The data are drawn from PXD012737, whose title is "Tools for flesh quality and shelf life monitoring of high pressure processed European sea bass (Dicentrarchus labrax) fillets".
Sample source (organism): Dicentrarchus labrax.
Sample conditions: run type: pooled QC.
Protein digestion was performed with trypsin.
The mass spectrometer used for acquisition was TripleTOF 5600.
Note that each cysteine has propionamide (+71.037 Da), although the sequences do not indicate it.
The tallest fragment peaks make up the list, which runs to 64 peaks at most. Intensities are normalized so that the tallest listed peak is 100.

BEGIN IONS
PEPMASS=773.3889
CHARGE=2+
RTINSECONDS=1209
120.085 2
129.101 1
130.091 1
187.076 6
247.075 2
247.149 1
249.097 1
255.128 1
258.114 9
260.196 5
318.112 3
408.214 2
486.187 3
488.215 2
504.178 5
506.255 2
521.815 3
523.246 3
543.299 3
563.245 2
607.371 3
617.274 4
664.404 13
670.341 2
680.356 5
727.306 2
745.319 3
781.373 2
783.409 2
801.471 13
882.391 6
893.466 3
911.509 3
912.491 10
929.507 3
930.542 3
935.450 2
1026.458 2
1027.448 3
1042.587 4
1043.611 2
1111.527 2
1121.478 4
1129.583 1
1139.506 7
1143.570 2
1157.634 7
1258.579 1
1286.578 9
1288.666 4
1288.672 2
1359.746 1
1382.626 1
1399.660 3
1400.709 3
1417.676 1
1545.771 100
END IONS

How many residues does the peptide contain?
The peptide has 14 residues.

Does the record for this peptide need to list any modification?
None to report.

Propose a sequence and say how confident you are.
GEAMDLQHGSLFLK (prob. 0.99)

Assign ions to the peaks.
1545.771 p | 801.471 y7 | 664.404 y6 | 912.491 y8-NH3 | 1286.578 b12 | 1157.634 y10 | 1139.506 b11 | 882.391 b8 | 260.196 y2 | 504.178 b5 | 680.356 y12++ | 1042.587 y9 | 318.112 internal AMD | 607.371 y5 | 745.319 b7 | 521.815 y9++ | 911.509 y8-H2O | 929.507 y8 | 1399.660 b13 | 727.306 b7-H2O | 488.215 internal MDLQ | 1288.672 y11 | 129.101 y1-H2O | 1258.579 a12 | 1382.626 b13-NH3

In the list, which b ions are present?
b5, b7, b8, b11, b12 and b13.

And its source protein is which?
L-lactate dehydrogenase (ldha, A0A8C4EFY2), residues 68 to 81.